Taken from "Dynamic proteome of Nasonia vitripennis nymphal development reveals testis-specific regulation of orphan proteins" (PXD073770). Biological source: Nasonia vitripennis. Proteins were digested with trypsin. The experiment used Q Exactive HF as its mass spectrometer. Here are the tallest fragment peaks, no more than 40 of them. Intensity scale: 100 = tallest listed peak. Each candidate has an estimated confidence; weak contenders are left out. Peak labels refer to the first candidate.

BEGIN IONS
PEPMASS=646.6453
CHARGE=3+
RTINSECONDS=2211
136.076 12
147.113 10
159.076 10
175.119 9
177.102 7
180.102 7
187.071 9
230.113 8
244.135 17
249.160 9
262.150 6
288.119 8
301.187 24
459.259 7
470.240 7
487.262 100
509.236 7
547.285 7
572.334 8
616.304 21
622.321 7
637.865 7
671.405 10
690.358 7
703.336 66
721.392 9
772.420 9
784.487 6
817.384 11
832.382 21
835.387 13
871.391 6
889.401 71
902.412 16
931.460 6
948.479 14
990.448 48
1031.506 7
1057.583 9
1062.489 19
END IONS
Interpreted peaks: 175.119 = y1 +R | 262.150 = y2 +S | 487.262 = y4 +PQ | 244.135 = y4++ | 616.304 = y5 +E | 703.336 = y6 +S | 832.382 = y7 +E | 889.401 = y8 +G | 990.448 = y9 +T | 547.285 = b5 | 835.387 = b8 +NSS | 948.479 = b9 +L | 470.240 = y4-NH3 | 871.391 = y8-H2O | 817.384 = b8-H2O | 931.460 = b9-NH3 | 1031.506 = b10-H2O | 177.102 = a2 | 159.076 = internal-TG | 187.071 = internal-GE | 288.119 = internal-TGE
Top hit: GFKVDNSSLTGESEPQSR
Probability: 0.99
PTMs: none; Calculated mass: 1936.9126 Da; Error: +0.7 ppm; Bonds covered: 10 of 17; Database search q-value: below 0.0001; Neutral mass: 1936.914 Da